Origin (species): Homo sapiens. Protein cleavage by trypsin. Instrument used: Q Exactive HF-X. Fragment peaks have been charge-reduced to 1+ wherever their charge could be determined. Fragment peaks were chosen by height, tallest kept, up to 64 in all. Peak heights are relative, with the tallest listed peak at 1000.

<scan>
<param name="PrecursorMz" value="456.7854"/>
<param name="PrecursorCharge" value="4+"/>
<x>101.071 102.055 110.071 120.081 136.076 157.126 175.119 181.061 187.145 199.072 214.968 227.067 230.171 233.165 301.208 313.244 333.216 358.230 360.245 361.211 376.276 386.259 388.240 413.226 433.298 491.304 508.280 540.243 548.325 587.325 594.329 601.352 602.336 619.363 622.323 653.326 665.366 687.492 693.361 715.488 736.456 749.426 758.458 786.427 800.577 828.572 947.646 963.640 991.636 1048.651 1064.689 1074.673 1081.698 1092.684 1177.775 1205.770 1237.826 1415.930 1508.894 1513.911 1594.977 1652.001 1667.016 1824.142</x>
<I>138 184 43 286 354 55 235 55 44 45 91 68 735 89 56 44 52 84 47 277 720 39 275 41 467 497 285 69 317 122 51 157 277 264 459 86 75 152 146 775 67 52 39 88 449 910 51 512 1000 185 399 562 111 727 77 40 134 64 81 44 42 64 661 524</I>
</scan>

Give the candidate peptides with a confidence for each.
1) (tmt)-QK(tmt)LYTLQDK(tmt) (0.99)

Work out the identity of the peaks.
101.071 = imm Q; 136.076 = imm Y; 230.171 = whole tag; 358.230 = b1; 376.276 = y1; 491.304 = y2; 601.352 = y3-18; 602.336 = y3-17; 619.363 = y3; 687.492 = a2; 715.488 = b2; 800.577 = a3; 828.572 = b3; 963.640 = a4; 991.636 = b4; 1064.689 = a5; 1074.673 = b5-18; 1092.684 = b5; 1177.775 = a6; 1205.770 = b6

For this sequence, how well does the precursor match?
Since the calculated m/z is 456.7854, the error works out to 0.0 ppm.